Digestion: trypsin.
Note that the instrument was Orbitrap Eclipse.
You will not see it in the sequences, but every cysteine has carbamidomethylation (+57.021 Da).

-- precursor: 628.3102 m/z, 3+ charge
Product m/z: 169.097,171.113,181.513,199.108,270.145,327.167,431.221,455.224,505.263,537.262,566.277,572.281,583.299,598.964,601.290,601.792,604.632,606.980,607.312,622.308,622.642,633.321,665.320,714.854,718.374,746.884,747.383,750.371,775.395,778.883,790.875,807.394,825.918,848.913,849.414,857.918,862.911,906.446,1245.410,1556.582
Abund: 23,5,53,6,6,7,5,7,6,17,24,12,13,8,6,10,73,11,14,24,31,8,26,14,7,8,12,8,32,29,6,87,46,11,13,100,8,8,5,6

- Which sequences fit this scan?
  APTGGAVQQPDRPM[+15.9949]TGQR - firm, 99%

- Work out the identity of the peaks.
  y7++ 431.221, y9++ 537.262, y10++ 601.290, y11++ 665.320, y12++ 714.854, y13++ 750.371, y14++ 778.883, y15++ 807.394, y16++ 857.918, y16+++ 572.281, y17++ 906.446, y17+++ 604.632, b2 169.097, b3 270.145, b4 327.167, b6 455.224, b16++ 790.875, y9-CH4SO++ 505.263, y11-CH4SO++ 633.321, y13-CH4SO++ 718.374, y14-CH4SO++ 746.884, y15-CH4SO++ 775.395, y16-CH4SO++ 825.918, y16-H2O++ 848.913, precursor-CH4SO+++ 606.980, precursor-H2O+++ 622.308, internal AV 171.113, internal PT 199.108, precursor-CH4SO+++ isotope 607.312, precursor-H2O+++ isotope 622.642, y14-CH4SO++ isotope 747.383, y16-H2O++ isotope 849.414